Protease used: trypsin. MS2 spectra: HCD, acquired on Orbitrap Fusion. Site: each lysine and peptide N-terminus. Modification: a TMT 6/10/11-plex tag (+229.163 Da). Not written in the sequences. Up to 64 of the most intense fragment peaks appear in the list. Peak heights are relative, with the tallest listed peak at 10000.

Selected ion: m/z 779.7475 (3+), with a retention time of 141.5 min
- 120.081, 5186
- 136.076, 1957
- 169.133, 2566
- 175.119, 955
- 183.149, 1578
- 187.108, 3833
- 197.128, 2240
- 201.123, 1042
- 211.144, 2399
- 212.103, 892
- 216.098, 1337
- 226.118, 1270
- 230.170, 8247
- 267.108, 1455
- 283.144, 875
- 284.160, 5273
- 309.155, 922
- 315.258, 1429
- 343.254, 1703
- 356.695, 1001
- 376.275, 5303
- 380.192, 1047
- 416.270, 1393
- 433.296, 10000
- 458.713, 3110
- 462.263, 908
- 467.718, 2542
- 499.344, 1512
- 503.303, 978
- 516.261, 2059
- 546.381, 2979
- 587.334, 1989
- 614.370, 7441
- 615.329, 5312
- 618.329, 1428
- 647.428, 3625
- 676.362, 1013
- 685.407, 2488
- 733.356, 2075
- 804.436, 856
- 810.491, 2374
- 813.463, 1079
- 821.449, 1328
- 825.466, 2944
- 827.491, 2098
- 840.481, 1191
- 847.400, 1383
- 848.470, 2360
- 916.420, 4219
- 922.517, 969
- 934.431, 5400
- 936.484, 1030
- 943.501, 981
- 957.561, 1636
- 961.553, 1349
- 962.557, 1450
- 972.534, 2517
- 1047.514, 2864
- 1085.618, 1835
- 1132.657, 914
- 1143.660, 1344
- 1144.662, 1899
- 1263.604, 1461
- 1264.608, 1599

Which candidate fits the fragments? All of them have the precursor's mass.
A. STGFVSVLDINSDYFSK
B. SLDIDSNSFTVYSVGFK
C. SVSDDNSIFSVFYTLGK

Option: C; peptide: SVSDDNSIFSVFYTLGK. The matched b and y ions number 1 for A, 1 for B and 14 for C.

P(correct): 0.99
Fragment assignments:
y(1)	376.275
y(2)	433.296
y(3)	546.381
y(4)	647.428
y(5)	810.491
y(6)	957.561
y(8)	1143.660
b(2)	416.270
b(3)	503.303
b(4)	618.329
b(5)	733.356
b(6)	847.400
b(7)	934.431
b(8)	1047.514
b(7)-18	916.420
b(10)-18	1263.604
imm. F	120.081
imm. Y	136.076
tag ion	230.170
y(8) isotope	1144.662
b(10)-18 isotope	1264.608